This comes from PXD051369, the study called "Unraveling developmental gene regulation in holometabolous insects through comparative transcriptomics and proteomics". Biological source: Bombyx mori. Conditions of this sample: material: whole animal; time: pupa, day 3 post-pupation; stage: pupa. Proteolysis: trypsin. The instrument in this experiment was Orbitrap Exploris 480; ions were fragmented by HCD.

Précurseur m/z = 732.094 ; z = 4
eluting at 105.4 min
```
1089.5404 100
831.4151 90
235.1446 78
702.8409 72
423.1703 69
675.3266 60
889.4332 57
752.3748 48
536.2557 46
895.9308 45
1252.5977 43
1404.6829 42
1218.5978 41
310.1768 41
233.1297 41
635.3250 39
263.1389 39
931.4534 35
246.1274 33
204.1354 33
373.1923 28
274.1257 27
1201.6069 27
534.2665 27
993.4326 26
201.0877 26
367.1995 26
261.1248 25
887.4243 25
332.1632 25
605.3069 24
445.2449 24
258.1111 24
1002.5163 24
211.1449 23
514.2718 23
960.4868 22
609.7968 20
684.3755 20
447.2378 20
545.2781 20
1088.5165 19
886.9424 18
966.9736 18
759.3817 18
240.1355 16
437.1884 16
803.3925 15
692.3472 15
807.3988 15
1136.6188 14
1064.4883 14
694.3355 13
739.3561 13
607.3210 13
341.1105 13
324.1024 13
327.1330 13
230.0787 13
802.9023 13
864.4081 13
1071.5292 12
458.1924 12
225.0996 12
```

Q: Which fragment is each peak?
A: 310.1768 y2 | 447.2378 y3 | 534.2665 y4 | 605.3069 y5 | 752.3748 y6 | 889.4332 y7 | 1002.5163 y8 | 1089.5404 y9 | 545.2781 y9^2 | 1218.5978 y10 | 609.7968 y10^2 | 1404.6829 y11 | 702.8409 y11^2 | 759.3817 y12^2 | 802.9023 y13^2 | 831.4151 y14^2 | 895.9308 y15^2 | 931.4534 y16^2 | 966.9736 y17^2 | 263.1389 b2 | 423.1703 b3 | 536.2557 b4 | 635.3250 b5 | 692.3472 b6 | 864.4081 b8 | 993.4326 b9 | 1064.4883 b10 | 1071.5292 y9-H2O | 694.3355 y11-NH3^2 | 887.4243 y15-NH3^2 | 235.1446 a2 | 201.0877 internal-EA | 225.0996 internal-SH | 230.0787 internal-GDG | 258.1111 internal-GEA | 324.1024 internal-YC[+57.0215] | 373.1923 internal-C[+57.0215]LV | 437.1884 internal-YC[+57.0215]L

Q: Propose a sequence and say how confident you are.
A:
1) VYC[+57.0215]LVGDGEAAEGSIWESLHFASHYK	confident
Likely also present: LPYEEFGLFYGK/2 at m/z 731.87, with 204.1354 y2 | 211.1449 b2 | 367.1995 y3 | 514.2718 y4 | 684.3755 y6 | 960.4868 y8 | 1252.5977 y10